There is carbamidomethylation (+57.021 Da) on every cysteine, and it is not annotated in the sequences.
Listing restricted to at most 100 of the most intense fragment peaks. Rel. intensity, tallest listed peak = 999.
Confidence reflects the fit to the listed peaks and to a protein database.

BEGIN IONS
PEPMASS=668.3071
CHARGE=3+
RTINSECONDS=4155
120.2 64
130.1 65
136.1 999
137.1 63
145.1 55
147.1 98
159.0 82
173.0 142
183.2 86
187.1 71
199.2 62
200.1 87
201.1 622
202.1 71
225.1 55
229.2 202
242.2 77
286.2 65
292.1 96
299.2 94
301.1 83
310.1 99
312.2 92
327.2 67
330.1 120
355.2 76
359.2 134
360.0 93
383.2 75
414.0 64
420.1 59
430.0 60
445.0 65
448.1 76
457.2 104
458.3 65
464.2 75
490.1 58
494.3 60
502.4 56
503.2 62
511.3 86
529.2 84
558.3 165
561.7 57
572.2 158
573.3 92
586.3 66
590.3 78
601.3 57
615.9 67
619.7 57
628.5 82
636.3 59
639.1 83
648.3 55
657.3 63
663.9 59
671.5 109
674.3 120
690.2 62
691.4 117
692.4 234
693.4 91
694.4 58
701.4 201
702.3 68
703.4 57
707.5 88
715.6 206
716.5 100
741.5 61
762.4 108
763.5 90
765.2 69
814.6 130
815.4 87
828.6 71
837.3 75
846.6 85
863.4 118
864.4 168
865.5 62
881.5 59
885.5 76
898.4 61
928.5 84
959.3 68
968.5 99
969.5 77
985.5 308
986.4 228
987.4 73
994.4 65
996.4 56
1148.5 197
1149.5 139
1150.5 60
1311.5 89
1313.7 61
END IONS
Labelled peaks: 147.1: y1, 310.1: y2, 457.2: y3, 572.2: y4, 701.4: y5, 814.6: y6, 928.5: y7, 985.5: y8, 1148.5: y9, 1311.5: y10, 229.2: b2, 330.1: b3, 692.4: b6, 130.1: y1-NH3, 292.1: y2-H2O, 968.5: y8-NH3, 312.2: b3-H2O, 383.2: b4-H2O, 511.3: b5-H2O, 674.3: b6-H2O, 707.5: b12-H2O²⁺, 201.1: a2, 529.2: b5 or b9-H2O²⁺, 120.2: imm. F, 136.1: imm. Y, 693.4: b6+i, 702.3: y5+i, 815.4: y6+i, 969.5: y8-NH3+i, 986.4: y8+i, 1149.5: y9+i
Leading candidate: DLTAQYYYGNLEDFYK
ID confidence: 99%
Not ruled out: none
PTMs: none
Calculated mass: 2001.8996 Da
Bonds covered: 12 of 15
Measured neutral mass: 2001.899 Da
Order not shown by the fragments: D1-L2, A4-Y6

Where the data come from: The protease used was trypsin. These are HCD spectra acquired on Orbitrap Fusion. Low-resolution MS/MS; allow 0.5 m/z on fragment masses.